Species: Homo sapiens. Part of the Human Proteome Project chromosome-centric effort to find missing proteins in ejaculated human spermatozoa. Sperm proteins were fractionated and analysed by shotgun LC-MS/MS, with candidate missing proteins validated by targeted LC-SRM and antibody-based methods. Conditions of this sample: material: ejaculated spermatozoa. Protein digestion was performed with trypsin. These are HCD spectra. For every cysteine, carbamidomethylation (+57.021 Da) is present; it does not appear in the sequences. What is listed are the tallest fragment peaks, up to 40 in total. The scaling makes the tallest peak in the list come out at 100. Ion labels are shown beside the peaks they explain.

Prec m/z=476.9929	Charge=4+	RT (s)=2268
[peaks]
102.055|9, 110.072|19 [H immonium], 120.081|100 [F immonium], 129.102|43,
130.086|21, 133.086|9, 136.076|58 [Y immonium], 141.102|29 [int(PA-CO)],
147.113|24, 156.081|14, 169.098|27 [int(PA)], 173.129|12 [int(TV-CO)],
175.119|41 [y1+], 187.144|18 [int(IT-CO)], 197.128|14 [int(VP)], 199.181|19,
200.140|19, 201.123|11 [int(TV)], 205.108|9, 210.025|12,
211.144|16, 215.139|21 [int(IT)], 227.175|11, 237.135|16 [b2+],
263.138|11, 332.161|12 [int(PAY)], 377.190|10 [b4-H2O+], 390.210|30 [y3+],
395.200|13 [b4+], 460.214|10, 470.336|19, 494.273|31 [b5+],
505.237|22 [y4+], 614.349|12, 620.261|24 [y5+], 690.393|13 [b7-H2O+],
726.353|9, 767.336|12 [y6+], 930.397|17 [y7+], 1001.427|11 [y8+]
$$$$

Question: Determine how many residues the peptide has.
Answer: 17 amino acid residues.

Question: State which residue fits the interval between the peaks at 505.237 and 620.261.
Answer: The difference is 115.024, which corresponds to asparagine (N) with deamidation, residue mass 115.027.

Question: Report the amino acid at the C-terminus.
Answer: The residue is arginine (R).

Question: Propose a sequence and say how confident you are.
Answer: VHSAVITVPAYFN[Deamidated]DSQR, confident, 99%